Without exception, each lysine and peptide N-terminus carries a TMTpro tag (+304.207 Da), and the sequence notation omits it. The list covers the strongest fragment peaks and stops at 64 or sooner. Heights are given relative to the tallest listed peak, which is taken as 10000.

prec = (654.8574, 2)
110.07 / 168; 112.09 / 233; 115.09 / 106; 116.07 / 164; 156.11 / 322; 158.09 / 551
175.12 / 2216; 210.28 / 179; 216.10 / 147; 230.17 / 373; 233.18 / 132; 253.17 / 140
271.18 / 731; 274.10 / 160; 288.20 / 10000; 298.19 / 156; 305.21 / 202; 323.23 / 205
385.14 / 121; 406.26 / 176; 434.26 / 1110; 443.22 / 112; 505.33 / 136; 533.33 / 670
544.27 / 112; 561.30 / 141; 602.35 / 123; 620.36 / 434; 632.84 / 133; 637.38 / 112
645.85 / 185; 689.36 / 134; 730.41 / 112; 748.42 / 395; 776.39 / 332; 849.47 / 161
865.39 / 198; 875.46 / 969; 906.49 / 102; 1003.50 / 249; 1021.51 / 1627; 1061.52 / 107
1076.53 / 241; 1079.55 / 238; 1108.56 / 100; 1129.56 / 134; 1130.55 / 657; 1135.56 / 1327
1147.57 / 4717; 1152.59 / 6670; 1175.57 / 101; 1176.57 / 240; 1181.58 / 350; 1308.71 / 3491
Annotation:
m/z 175.12: y1+ +R
m/z 288.20: y2+ +L
m/z 561.30: y5+ +TGD
m/z 689.36: y6+ +Q
m/z 776.39: y7+ +S
m/z 875.46: y8+ +V
m/z 434.26: b1+ +E
m/z 533.33: b2+ +V
m/z 620.36: b3+ +S
m/z 748.42: b4+ +Q
m/z 849.47: b5+ +T
m/z 906.49: b6+ +G
m/z 1021.51: b7+ +D
m/z 158.09: y1-NH3+
m/z 271.18: y2-NH3+
m/z 443.22: y4-NH3+
m/z 544.27: y5-NH3+
m/z 602.35: b3-H2O+
m/z 730.41: b4-H2O+
m/z 1003.50: b7-H2O+
m/z 406.26: a1+
m/z 505.33: a2+
m/z 645.85: parent-H2O++
m/z 1308.71: parent+
m/z 216.10: internal SQ
m/z 274.10: internal TGD
m/z 112.09: imm(R-NH3)
m/z 305.21: tag ion
Plausible peptides:
  EVSQTGDLR	99%
Modifications: only the fixed ones; Calculated mass: 1307.7006 Da; Intensity explained: 59%; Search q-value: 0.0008; Precursor neutral mass: 1307.700 Da

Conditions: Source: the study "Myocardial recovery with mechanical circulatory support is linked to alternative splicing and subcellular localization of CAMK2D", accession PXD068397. Origin (species): Homo sapiens. Peptides were generated by digestion with trypsin. The instrument in this experiment was Q Exactive HF-X. The software merged each recognised isotope cluster into one peak at charge 1.